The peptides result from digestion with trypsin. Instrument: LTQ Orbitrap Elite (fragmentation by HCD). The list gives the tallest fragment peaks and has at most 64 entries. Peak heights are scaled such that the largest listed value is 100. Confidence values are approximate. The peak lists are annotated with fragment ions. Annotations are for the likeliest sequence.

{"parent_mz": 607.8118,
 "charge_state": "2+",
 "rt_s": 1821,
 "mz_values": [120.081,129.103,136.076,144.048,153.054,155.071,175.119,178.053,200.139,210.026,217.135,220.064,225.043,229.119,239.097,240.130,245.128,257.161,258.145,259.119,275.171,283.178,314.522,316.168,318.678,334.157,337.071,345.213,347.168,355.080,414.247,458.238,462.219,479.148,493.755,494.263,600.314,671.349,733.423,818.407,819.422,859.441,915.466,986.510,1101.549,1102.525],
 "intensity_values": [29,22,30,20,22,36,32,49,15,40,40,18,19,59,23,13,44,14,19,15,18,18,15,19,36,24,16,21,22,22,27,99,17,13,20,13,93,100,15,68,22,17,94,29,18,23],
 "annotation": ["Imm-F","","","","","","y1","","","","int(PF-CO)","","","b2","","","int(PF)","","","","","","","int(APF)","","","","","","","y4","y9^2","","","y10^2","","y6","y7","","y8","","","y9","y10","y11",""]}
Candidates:
- IDAPFAGEAPAR	99%
Chemical formula: C54H83N15O17
Calculated mass: 1213.6091 Da
Backbone bonds with an ion: 8 of 11
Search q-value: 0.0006
Precursor neutral mass: 1213.609 Da
Stretches of unproven order: G7-E8, A9-A11